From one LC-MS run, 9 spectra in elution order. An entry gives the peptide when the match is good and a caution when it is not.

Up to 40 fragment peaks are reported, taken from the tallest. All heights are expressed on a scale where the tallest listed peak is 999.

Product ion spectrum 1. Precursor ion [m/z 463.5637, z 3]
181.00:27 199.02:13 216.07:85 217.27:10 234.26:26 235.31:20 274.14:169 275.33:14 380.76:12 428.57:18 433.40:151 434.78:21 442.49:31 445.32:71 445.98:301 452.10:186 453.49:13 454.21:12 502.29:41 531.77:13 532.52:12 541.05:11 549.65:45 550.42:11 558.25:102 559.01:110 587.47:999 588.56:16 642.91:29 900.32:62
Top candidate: SQGINEGAKDDVR (99%)
Explained intensity: 60% | Cleavages seen: 5 of 12 | Cleavage: one end was not made by the enzyme | Order not fixed by the main ion series: S1-Q2, E6-D11, V12-R13
Fragment matches: 587.47: y11(2+), 274.14: y2, 559.01: y10(2+), 558.25: b11(2+), 216.07: b2, 445.32: y8(2+), 502.29: y9(2+)

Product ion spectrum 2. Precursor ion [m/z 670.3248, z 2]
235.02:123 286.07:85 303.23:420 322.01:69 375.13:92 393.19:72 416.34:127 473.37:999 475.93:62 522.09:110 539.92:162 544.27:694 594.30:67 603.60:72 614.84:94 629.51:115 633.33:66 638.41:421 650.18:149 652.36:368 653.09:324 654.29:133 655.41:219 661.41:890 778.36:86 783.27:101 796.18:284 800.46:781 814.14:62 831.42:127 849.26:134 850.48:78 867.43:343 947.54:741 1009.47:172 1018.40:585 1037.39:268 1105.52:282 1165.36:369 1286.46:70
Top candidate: M[Oxidation]SSAFQQAGIQR (99%)
Explained intensity: 80% | Cleavages seen: 9 of 11 | Cleavage: one end was not made by the enzyme | Order not fixed by the main ion series: M1-S2
Fragment matches: 473.37: y4, 661.41: precursor-H2O(2+), 800.46: y7, 947.54: y8, 544.27: y5, 1018.40: y9, 303.23: y2, 1165.36: b11, 867.43: b8, 796.18: b7, 1105.52: y10, 1037.39: b10, 655.41: y6-NH3, 1009.47: a10, 539.92: b5, 650.18: b6-H2O, 849.26: b8-H2O, 416.34: y3, 235.02: b2, 522.09: b5-H2O, 783.27: y7-NH3, 375.13: b4-H2O, 778.36: b7-H2O, 286.07: y2-NH3, 393.19: b4, 322.01: b3

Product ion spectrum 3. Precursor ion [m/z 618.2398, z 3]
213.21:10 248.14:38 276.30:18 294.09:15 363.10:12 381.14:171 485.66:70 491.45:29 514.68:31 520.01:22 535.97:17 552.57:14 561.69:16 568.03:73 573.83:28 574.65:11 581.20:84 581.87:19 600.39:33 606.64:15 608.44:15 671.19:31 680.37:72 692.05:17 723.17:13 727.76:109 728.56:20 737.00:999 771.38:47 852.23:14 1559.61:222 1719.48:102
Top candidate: RN[Deamidated]GHYPDC[Carbamidomethyl]C[Carbamidomethyl]PTISC[Carbamidomethyl]D (80%); or something unlisted (20%)
Fragment matches: 737.00: b12(2+), 1559.61: b13, 381.14: y3, 727.76: b12-H2O(2+), 1719.48: b14, 581.20: b9(2+), 680.37: b11(2+), 771.38: b13-H2O(2+), 671.19: b11-H2O(2+), 573.83: b14(3+), 294.09: y2, 852.23: y7

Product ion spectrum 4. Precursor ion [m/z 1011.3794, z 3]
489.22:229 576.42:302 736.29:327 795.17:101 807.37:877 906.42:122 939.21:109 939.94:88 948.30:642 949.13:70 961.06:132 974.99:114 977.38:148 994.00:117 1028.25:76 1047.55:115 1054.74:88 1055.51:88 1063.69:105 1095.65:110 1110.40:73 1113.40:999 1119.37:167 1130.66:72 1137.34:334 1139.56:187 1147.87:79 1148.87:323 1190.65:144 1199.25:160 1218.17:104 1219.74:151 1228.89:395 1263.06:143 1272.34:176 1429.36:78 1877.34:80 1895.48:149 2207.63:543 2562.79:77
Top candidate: QC[Carbamidomethyl]SC[Carbamidomethyl]VC[Carbamidomethyl]SGGNN[Deamidated]GGGGNN[Deamidated]NVC[Carbamidomethyl]AVAC[Carbamidomethyl]SPGC[Carbamidomethyl]R (20%); or QC[Carbamidomethyl]SC[Carbamidomethyl]VC[Carbamidomethyl]SGGNN[Deamidated]GGGGN[Deamidated]NNVC[Carbamidomethyl]AVAC[Carbamidomethyl]SPGC[Carbamidomethyl]R (20%); or QC[Carbamidomethyl]SC[Carbamidomethyl]VC[Carbamidomethyl]SGGNN[Deamidated]GGGGNNN[Deamidated]VC[Carbamidomethyl]AVAC[Carbamidomethyl]SPGC[Carbamidomethyl]R (15%); or QC[Carbamidomethyl]SC[Carbamidomethyl]VC[Carbamidomethyl]SGGN[Deamidated]N[Deamidated]GGGGNNNVC[Carbamidomethyl]AVAC[Carbamidomethyl]SPGC[Carbamidomethyl]R (15%); or something unlisted (30%)
Positional isomers that this scan does not fully resolve.
Fragment matches under the best match: 1113.40: b22(2+), 807.37: y7, 948.30: b19(2+), 1228.89: b24(2+), 1137.34: y10, 736.29: y6, 1148.87: b23(2+), 576.42: y5, 489.22: y4, 1272.34: b25(2+), 1119.37: y23(2+) or y10-H2O, 1199.25: y24(2+), 977.38: y9, 1190.65: y24-H2O(2+), 906.42: y8, 1047.55: y21(2+), 939.21: b8 or b19-H2O(2+), 1063.69: b21(2+), 795.17: b6, 1054.74: b21-H2O(2+), 1429.36: b28(2+), 1028.25: b20(2+), 1110.40: b10

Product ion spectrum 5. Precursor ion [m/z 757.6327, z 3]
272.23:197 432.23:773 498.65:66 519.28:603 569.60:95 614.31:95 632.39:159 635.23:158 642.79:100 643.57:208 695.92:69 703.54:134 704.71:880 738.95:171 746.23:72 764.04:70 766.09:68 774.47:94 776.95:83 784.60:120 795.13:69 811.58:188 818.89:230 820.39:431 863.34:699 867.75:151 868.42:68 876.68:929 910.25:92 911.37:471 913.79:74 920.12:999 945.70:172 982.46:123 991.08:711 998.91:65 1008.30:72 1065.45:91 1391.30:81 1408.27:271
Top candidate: QC[Carbamidomethyl]SC[Carbamidomethyl]VC[Carbamidomethyl]N[Deamidated]GGGGGNVC[Carbamidomethyl]AISC[Carbamidomethyl]PR (85%); or QC[Carbamidomethyl]SC[Carbamidomethyl]VC[Carbamidomethyl]NGGGGGN[Deamidated]VC[Carbamidomethyl]AISC[Carbamidomethyl]PR (5%)
Positional isomers that this scan does not fully resolve.
Explained intensity: 74% | Cleavages seen: 10 of 20 | Order not fixed by the main ion series: Q1-V5, G12-V14, P20-R21
Fragment matches under the best match: 920.12: b18(2+), 876.68: b17(2+), 704.71: b14(2+), 432.23: y3, 863.34: y7, 519.28: y4, 911.37: b18-H2O(2+), 820.39: b16(2+), 818.89: y16(2+), 272.23: y2, 811.58: b16-H2O(2+), 738.95: y15(2+), 632.39: y5, 635.23: b5, 703.54: y6, 784.60: b15(2+), 614.31: y5-H2O, 569.60: b11(2+), 910.25: b7, 795.13: b6, 695.92: b14-H2O(2+)

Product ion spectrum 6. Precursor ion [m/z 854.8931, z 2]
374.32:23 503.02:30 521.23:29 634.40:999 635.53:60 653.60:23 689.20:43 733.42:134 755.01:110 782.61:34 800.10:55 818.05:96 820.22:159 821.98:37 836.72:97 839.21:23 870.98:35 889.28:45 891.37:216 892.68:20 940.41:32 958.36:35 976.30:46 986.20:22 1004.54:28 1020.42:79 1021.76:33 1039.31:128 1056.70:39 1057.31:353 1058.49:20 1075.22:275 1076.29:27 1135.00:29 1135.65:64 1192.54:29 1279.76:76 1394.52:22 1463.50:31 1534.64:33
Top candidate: SLGGDSGN[Deamidated]EASVPYGAAR (98%)
Explained intensity: 80% | Cleavages seen: 12 of 17 | Order not fixed by the main ion series: S1-L2, D5-S6, P13-Y14, G15-A16
Fragment matches: 634.40: y6, 1057.31: b12-H2O, 1075.22: b12, 891.37: y9, 820.22: y8, 733.42: y7, 755.01: y16(2+), 818.05: b9, 1020.42: y10, 1135.65: y11, 635.53: y6+i, 800.10: b9-H2O, 976.30: b11, 889.28: b10, 689.20: b8, 958.36: b11-H2O, 1534.64: b17, 1463.50: b16, 1192.54: y12, 1076.29: b12+i, 374.32: y4, 1394.52: y14

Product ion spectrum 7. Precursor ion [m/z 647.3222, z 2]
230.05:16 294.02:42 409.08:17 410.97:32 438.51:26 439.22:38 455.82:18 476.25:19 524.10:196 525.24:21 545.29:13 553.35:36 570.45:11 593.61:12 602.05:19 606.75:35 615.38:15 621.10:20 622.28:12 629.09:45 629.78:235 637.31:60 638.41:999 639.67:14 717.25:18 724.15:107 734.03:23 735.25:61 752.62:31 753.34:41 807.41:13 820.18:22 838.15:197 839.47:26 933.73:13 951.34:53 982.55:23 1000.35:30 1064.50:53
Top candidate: QTLINSIN[Deamidated]DM[Oxidation]K (98%)
Explained intensity: 73% | Cleavages seen: 8 of 10 | Order not fixed by the main ion series: Q1-T2, M10-K11
Fragment matches: 638.41: precursor-H2O(2+), 838.15: y7, 524.10: y4, 724.15: y6, 637.31: y5, 1064.50: y9, 951.34: y8, 294.02: y2, 753.34: b7-NH3, 439.22: b4-NH3, 553.35: b5-NH3, 1000.35: b9, 982.55: b9-H2O, 820.18: y7-H2O, 525.24: y4+i, 409.08: y3

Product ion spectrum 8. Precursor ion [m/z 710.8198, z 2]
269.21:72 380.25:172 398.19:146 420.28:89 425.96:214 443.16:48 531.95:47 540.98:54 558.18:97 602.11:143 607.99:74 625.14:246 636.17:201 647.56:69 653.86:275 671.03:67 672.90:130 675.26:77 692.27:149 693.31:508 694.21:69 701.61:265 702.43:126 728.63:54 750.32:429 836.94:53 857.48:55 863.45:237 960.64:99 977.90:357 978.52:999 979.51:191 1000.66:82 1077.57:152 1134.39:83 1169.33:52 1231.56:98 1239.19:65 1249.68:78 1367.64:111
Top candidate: NGN[Deamidated]GVN[Deamidated]LNSEWSK (95%)
Explained intensity: 55% | Cleavages seen: 9 of 12 | Order not fixed by the main ion series: S9-E10, W11-K13
Fragment matches: 978.52: y8, 750.32: y6, 653.86: y12(2+), 701.61: precursor-H2O(2+), 625.14: y11(2+), 863.45: y7, 636.17: y5, 979.51: y8+i, 1077.57: y9, 1231.56: y11-H2O, 558.18: b6, 420.28: y3, 1134.39: y10, 1249.68: y11, 269.21: b3-H2O, 1169.33: b11-H2O, 443.16: b5

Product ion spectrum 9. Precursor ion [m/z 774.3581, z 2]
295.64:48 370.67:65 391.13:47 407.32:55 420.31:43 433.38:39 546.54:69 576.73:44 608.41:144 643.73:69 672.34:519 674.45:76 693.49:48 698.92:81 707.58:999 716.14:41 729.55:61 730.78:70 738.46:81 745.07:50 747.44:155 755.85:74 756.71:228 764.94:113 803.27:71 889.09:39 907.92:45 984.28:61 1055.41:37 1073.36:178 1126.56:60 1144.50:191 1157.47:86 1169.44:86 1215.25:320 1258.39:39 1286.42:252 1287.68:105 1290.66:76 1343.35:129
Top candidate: GIGYGPGGGSGAAAAAAGAD (99%)
Explained intensity: 34% | Cleavages seen: 8 of 19 | Cleavage: one end was not made by the enzyme | Order not fixed by the main ion series: G1-Y4, G5-G9, G11-A14, A19-D20
Fragment matches: 1215.25: b16, 1286.42: b17, 1144.50: b15, 1073.36: b14, 1343.35: b18, 764.94: precursor-H2O(2+), 1157.47: y16, 803.27: b10, 984.28: b13-H2O, 1126.56: b15-H2O, 745.07: y10, 391.13: b4, 420.31: a5, 716.14: b9, 1055.41: b14-H2O

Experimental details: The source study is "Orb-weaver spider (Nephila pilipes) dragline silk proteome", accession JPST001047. Taxonomy: Nephila pilipes. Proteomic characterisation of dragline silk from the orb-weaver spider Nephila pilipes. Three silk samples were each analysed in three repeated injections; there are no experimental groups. Sample conditions: material: dragline silk. Peptides were produced with trypsin as the protease. What were the spectra measured on? LTQ Orbitrap. Fragments were measured at unit resolution, so match them within 0.5 m/z.